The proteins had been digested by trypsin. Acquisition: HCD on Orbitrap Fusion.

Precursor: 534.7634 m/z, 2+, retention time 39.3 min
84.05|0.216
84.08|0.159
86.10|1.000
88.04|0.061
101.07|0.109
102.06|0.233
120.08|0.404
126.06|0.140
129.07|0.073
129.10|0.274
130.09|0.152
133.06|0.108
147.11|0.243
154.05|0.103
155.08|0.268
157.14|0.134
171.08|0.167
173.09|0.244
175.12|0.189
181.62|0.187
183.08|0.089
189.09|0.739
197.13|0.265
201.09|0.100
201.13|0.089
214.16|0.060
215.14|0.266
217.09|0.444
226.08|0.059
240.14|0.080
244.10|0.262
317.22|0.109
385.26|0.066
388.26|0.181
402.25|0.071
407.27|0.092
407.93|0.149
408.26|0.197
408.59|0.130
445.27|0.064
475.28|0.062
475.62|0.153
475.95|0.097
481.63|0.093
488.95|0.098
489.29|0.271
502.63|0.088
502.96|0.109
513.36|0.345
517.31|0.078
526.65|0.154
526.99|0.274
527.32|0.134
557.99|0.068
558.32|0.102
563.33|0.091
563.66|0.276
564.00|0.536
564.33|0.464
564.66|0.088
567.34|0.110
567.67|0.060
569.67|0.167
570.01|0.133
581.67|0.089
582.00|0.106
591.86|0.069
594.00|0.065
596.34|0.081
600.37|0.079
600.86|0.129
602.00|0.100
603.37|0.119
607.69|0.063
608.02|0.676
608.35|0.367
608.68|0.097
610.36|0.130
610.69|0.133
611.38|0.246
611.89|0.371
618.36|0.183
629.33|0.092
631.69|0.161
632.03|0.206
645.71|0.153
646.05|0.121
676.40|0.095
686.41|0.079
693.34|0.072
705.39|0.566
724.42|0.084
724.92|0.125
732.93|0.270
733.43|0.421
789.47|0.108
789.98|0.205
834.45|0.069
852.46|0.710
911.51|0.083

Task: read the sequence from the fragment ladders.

With m/z 534.7634 and charge 2+, the precursor has a neutral mass of 1067.512 Da.

y ions, from the C-terminus, starting at water plus a proton (19.018):
y1 147.11: +128.09 = K
y3 317.22: +170.11 = a gap, perhaps A + V, or G + L/I
y4 388.26: +71.04 = A
y5 517.31: +129.05 = E
y6 618.36: +101.05 = T
y7 705.39: +87.03 = S
y8 852.46: +147.07 = F
From the final y ion to the whole peptide (MH+): 216.06 = a gap, perhaps D + T, or E + S

Result: (216.06 Da)FSTEA(170.11 Da)K, incomplete where a mass is shown.

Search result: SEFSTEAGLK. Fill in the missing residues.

216.06 Da is SE, whose residues add up to 216.075.
170.11 Da is GL, whose residues add up to 170.106.
The whole peptide comes to 1067.514 Da, against 1067.512 measured.

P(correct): 0.99
Peaks accounted for:
84.05 immonium E-H2O
84.08 immonium K-NH3
86.10 immonium L/I
102.06 immonium E
120.08 immonium F
129.10 y1-H2O+
130.09 y1-NH3+
147.11 y1+
189.09 a2+
217.09 b2+
317.22 y3+
388.26 y4+
517.31 y5+
618.36 y6+
705.39 y7+
834.45 y8-H2O+
852.46 y8+